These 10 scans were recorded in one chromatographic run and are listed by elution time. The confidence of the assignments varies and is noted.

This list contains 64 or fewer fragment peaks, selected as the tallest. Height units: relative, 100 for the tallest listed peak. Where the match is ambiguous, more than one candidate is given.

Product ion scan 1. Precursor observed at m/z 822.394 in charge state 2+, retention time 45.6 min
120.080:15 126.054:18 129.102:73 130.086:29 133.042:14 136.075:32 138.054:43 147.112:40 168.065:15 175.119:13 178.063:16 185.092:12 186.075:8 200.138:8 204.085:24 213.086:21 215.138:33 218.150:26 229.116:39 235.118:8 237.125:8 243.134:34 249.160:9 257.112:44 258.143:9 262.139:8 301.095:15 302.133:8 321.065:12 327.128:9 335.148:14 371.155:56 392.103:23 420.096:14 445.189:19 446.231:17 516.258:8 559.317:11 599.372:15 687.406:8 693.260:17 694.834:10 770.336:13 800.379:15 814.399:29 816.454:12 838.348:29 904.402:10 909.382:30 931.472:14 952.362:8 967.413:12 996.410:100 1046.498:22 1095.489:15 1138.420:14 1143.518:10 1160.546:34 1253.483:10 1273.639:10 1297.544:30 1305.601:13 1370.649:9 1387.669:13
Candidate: [Delta:H(2)C(2)]-TENLNDDEKLNNAK
Reliability: probable
Other contenders: none found
Fragment assignments: 129.102 = y(1)-H2O, 130.086 = y(1)-NH3, 147.112 = y(1), 200.138 = y(2)-H2O, 218.150 = y(2), 229.116 = a(2), 257.112 = b(2), 371.155 = b(3), 446.231 = y(4), 559.317 = y(5), 687.406 = y(6), 816.454 = y(7), 931.472 = y(8), 1046.498 = y(9), 1143.518 = y(10)-NH3, 1160.546 = y(10), 1273.639 = y(11), 1370.649 = y(12)-NH3, 1387.669 = y(12)

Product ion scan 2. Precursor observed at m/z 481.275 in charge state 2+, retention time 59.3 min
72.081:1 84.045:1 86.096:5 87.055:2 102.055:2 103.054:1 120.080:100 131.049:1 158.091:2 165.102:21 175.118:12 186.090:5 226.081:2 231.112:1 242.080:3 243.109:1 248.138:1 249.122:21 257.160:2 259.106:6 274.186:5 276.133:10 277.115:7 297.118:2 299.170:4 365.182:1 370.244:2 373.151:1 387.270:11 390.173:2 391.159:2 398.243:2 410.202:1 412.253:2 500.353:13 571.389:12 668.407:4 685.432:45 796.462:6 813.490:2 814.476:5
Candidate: FQ[Deamidated]NALLVR
Reliability: possible
Other contenders: FQ[Deamidated]NALIVR - possible; FQNALLVR via the M+1 peak - unlikely
Fragment assignments under the best match: 72.081 = immonium V, 86.096 = immonium L/I, 87.055 = immonium N, 120.080 = immonium F, 158.091 = y(1)-NH3, 175.118 = y(1), 249.122 = a(2), 257.160 = y(2)-NH3, 259.106 = b(2)-H2O, 274.186 = y(2), 277.115 = b(2), 299.170 = int NAL, 370.244 = y(3)-NH3, 373.151 = b(3)-H2O, 387.270 = y(3), 391.159 = b(3), 412.253 = int NALL, 500.353 = y(4), 571.389 = y(5), 668.407 = y(6)-NH3, 685.432 = y(6), 814.476 = y(7)

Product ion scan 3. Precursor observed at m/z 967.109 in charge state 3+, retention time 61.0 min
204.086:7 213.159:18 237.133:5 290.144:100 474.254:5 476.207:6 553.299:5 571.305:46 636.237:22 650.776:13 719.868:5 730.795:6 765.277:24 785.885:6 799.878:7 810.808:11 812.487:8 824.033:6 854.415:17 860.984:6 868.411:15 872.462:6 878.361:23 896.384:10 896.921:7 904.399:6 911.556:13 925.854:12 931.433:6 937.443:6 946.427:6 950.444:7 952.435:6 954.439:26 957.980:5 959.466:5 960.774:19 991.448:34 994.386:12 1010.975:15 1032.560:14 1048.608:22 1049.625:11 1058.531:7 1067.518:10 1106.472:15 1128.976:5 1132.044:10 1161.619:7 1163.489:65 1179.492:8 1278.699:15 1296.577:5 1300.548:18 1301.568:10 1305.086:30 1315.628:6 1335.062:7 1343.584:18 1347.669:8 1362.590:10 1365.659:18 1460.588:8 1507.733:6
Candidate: LVTDLTK[Acetyl]VHTEC[Carbamidomethyl]C[Carbamidomethyl]HGDLLEC[Carbamidomethyl]ADDR
Reliability: probable
Other contenders: none found
Fragment assignments: 213.159 = b(2), 237.133 = int VH, 290.144 = y(2), 476.207 = y(4), 636.237 = y(5), 650.776 = y(11) 2+, 730.795 = y(12) 2+, 765.277 = y(6), 810.808 = y(13) 2+, 878.361 = y(7), 896.384 = y(22) 3+, 925.854 = y(15) 2+, 991.448 = y(8), 994.386 = y(16) 2+, 1032.560 = b(9)-NH3, 1106.472 = y(9), 1128.976 = y(18) 2+, 1163.489 = y(10), 1179.492 = y(19) 2+, 1296.577 = b(22)-H2O 2+, 1300.548 = y(11), 1335.062 = y(22)-H2O 2+, 1460.588 = y(12)

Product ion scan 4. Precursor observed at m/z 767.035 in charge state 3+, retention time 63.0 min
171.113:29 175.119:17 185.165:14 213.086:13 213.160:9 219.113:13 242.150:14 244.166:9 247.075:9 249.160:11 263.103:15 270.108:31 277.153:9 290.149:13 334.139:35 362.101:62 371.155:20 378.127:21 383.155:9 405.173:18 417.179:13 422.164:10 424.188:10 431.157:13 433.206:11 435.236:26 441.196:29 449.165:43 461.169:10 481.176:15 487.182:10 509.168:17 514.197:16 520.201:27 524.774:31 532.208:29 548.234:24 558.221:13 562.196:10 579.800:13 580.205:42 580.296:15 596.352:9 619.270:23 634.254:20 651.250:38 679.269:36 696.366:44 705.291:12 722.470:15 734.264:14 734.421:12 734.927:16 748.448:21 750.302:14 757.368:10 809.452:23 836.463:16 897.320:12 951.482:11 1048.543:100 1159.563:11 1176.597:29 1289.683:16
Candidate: [Delta:H(2)C(2)]-GGETSEM[Oxidation]YLIQPDSSVKPYR
Reliability: probable
Other contenders: none found
Fragment assignments: 175.119 = y(1), 270.108 = b(3), 371.155 = b(4), 424.188 = int M[Oxidation]YL, 435.236 = y(3), 524.774 = y(9) 2+, 579.800 = y(10)-H2O 2+, 580.296 = y(10)-NH3 2+, 734.264 = b(7), 836.463 = y(7), 897.320 = b(8), 951.482 = y(8), 1048.543 = y(9), 1159.563 = y(10)-NH3, 1176.597 = y(10), 1289.683 = y(11)

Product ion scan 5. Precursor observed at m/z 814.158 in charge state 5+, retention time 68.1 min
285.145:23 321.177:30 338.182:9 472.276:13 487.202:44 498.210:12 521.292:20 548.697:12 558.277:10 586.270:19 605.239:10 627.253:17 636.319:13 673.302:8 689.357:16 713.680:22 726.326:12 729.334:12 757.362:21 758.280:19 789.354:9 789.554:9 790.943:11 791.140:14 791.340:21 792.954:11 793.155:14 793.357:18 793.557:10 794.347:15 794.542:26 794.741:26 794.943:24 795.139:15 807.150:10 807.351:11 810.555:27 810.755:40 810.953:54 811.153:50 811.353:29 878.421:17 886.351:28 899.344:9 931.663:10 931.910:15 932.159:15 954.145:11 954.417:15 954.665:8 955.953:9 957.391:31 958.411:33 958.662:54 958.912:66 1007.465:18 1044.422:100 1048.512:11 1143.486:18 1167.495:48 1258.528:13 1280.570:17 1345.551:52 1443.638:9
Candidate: none found

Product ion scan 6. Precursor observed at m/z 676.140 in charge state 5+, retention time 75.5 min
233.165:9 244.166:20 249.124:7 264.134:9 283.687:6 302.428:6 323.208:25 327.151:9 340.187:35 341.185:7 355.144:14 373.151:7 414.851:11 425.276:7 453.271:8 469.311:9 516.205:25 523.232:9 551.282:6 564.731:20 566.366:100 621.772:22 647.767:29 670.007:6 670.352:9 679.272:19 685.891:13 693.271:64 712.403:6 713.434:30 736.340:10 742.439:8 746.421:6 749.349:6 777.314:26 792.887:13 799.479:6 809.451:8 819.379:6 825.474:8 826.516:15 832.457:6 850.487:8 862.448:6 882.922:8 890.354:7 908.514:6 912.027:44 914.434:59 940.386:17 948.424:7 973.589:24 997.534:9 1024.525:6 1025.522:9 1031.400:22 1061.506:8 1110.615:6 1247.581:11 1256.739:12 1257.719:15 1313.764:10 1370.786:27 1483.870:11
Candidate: SC[Carbamidomethyl]DK[Trimethyl]THTC[Carbamidomethyl]PPC[Carbamidomethyl]PAPELLGGPSVFLFPPKPK
Reliability: unlikely
Other contenders: none found
Fragment assignments: 244.166 = y(2), 283.687 = y(5) 2+, 323.208 = int PPK, 340.187 = int PEL, 341.185 = int GPSV, 355.144 = int C[Carbamidomethyl]PP, 453.271 = int PELL, 469.311 = y(4), 523.232 = int PPC[Carbamidomethyl]PA, 566.366 = y(5), 685.891 = y(13) 2+, 713.434 = y(6), 742.439 = y(14) 2+, 826.516 = y(7), 912.027 = y(17) 2+, 973.589 = y(8), 1256.739 = y(11), 1313.764 = y(12), 1370.786 = y(13), 1483.870 = y(14)

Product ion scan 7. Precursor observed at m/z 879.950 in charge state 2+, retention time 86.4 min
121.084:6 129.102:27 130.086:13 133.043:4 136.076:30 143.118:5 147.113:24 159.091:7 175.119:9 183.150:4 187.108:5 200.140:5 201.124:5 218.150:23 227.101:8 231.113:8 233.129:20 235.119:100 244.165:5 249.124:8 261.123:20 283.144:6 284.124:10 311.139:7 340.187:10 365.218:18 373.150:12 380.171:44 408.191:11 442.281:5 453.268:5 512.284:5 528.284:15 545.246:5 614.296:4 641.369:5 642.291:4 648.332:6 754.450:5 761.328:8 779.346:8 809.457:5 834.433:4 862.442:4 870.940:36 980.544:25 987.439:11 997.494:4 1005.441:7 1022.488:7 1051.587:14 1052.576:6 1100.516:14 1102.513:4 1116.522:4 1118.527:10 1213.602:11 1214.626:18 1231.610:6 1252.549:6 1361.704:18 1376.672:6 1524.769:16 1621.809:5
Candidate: no confident match

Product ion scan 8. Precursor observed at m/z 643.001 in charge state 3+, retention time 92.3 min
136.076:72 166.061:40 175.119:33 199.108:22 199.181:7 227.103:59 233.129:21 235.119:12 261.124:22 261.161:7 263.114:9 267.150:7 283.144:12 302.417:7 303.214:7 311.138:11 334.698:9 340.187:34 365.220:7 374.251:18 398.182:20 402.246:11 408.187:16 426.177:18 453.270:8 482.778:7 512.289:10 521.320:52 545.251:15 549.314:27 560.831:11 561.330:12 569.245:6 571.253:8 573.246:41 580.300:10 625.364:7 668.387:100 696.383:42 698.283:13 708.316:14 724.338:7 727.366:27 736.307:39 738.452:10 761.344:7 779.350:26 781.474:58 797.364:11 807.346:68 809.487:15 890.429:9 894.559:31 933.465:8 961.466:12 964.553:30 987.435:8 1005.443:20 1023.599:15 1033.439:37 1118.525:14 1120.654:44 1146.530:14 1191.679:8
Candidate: [Formyl]-HPYFYAPELLFFAKR
Reliability: probable
Other contenders: none found
Fragment assignments: 136.076 = immonium Y, 166.061 = b(1), 175.119 = y(1), 199.108 = int PE-CO, 227.103 = int PE, 233.129 = int PY-CO, 235.119 = a(2), 261.124 = int PY, 261.161 = y(4) 2+, 263.114 = b(2), 283.144 = int YF-CO, 303.214 = y(2), 311.138 = int YF, 334.698 = y(5) 2+, 340.187 = int PEL, 374.251 = y(3), 398.182 = a(3), 426.177 = b(3), 453.270 = int PELL, 521.320 = y(4), 545.251 = a(4), 560.831 = y(9) 2+, 561.330 = y(9) 2+ isotope, 571.253 = int PYFY, 573.246 = b(4), 668.387 = y(5), 708.316 = a(5), 736.307 = b(5), 779.350 = a(6), 781.474 = y(6), 807.346 = b(6), 894.559 = y(7), 1005.443 = a(8), 1023.599 = y(8), 1033.439 = b(8), 1118.525 = a(9), 1120.654 = y(9), 1146.530 = b(9), 1191.679 = y(10)

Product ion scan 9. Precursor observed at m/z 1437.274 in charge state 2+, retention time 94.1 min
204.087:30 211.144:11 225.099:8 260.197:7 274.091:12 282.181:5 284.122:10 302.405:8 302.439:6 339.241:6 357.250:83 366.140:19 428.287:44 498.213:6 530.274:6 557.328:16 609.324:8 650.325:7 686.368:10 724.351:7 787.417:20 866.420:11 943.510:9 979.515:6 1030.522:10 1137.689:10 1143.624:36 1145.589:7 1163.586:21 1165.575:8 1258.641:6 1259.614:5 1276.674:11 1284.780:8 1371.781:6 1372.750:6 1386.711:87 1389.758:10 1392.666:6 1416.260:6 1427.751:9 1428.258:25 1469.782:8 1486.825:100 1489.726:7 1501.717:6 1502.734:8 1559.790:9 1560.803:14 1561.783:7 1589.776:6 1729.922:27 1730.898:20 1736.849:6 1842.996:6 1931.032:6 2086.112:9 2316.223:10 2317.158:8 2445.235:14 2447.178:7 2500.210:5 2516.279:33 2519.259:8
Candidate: SVLGQLGITK[Carbamyl]VFSNGADLSGVTEEAPLK
Reliability: possible
Other contenders: none found
Fragment assignments: 211.144 = int PL, 260.197 = y(2), 282.181 = b(3)-H2O, 339.241 = y(3)-H2O, 357.250 = y(3), 428.287 = y(4), 557.328 = y(5), 686.368 = y(6), 787.417 = y(7), 943.510 = y(9), 1030.522 = y(10), 1143.624 = y(11), 1258.641 = y(12), 1386.711 = y(14), 1428.258 = precursor-H2O 2+, 1469.782 = b(14)-H2O, 1730.898 = b(17), 1931.032 = b(19), 2317.158 = b(23), 2500.210 = b(25)-NH3

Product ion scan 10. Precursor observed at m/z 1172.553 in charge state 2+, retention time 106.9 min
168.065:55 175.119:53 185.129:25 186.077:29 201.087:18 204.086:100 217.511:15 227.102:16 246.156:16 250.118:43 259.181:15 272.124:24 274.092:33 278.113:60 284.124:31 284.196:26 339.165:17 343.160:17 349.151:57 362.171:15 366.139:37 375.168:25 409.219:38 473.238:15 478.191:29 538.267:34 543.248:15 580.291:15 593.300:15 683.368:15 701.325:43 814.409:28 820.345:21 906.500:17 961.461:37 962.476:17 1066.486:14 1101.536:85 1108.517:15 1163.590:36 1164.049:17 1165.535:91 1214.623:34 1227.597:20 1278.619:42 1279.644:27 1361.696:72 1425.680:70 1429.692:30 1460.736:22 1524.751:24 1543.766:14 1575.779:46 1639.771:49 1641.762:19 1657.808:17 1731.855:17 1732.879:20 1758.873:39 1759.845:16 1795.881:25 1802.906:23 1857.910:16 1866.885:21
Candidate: NYAEAK[Formyl]DVFLGM[Oxidation]FLYEYAR
Reliability: probable
Other contenders: none found
Fragment assignments: 175.119 = y(1), 201.087 = int AE, 246.156 = y(2), 250.118 = a(2), 272.124 = int K[Formyl]D, 278.113 = b(2), 343.160 = int AK[Formyl]D, 349.151 = b(3), 362.171 = int DVF, 409.219 = y(3), 478.191 = b(4), 538.267 = y(4), 701.325 = y(5), 814.409 = y(6), 820.345 = b(7), 1066.486 = b(9), 1101.536 = y(9)-CH4SO, 1108.517 = y(8), 1164.049 = precursor-NH3 2+, 1165.535 = y(9), 1214.623 = y(10)-CH4SO, 1278.619 = y(10), 1361.696 = y(11)-CH4SO, 1425.680 = y(11), 1524.751 = y(12), 1575.779 = y(13)-CH4SO, 1639.771 = y(13), 1795.881 = y(14), 1802.906 = y(15)-CH4SO, 1866.885 = y(15)

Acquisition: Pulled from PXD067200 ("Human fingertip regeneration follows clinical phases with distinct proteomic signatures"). Source species: Homo sapiens. Human fingertip amputations were treated with a silicone finger cap with a reservoir from which wound fluid was collected at regular intervals during regeneration. Wound fluid proteomes were profiled by gel-based LC-MS/MS to characterize four clinically defined regeneration phases (coagulation, hypergranulation, proliferation, epithelialization). Each wound fluid sample was separated on a gel and cut into several regions that were measured separately. Wound fluid proteins separated by gel; gel regions excised, reduced, alkylated, in-gel trypsin digested; retention time peptide standards spiked; nano-LC with trap column, 90 min gradient; Q Exactive HF data-dependent acquisition, label-free. The digesting enzyme was trypsin. Spectrometer: Q Exactive HF.